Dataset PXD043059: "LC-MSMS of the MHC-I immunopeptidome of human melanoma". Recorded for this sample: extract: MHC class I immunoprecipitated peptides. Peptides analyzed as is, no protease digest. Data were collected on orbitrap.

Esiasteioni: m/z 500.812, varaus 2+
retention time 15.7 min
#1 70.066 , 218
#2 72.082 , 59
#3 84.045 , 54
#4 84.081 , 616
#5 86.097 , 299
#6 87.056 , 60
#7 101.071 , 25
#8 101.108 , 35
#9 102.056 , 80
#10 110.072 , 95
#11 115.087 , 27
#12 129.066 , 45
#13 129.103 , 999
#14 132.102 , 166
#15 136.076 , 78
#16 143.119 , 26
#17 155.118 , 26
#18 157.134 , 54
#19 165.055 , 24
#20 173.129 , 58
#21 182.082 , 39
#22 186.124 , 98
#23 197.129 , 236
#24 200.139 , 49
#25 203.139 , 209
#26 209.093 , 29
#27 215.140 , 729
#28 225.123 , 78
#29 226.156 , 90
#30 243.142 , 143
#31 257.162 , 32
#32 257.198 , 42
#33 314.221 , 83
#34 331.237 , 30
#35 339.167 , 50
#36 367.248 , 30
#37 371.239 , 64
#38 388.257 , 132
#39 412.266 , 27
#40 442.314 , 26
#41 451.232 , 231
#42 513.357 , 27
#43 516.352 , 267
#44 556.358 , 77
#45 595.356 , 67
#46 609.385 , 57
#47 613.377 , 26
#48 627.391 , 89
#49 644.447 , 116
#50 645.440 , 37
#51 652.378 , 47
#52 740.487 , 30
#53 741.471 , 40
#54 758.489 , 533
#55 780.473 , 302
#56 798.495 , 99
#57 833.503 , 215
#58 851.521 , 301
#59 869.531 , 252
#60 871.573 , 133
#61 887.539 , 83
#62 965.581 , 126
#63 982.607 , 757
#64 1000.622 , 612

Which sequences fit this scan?
EINKKGKAL (confidence 0.99)

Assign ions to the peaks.
imm E-18 at 84.045; imm K-17 at 84.081; imm L/I at 86.097; imm N at 87.056; imm K at 101.108; a1 at 102.056; y1 at 132.102; int. KG at 186.124; int. KA at 200.139; y2 at 203.139; a2 at 215.140; b2-18 at 225.123; b4(2+) at 243.142; int. GKA at 257.162; int. KK at 257.198; int. KKG at 314.221; y3 at 331.237; b3-18 at 339.167; y7-17(2+) at 371.239; y4 at 388.257; int. KKGK at 442.314; y5 at 516.352; b5-18 at 595.356; b5 at 613.377; y6 at 644.447; b6-18 at 652.378; y7-17 at 741.471; y7 at 758.489; b7-18 at 780.473; b7 at 798.495; b8-18 at 851.521; b8 at 869.531; y8 at 871.573; precursor at 1000.622

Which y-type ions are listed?
y1, y2, y3, y4, y5, y6, y7 and y8.

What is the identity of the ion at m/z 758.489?
m/z 758.489 = y7; the last 7 residues (NKKGKAL), charge 1+.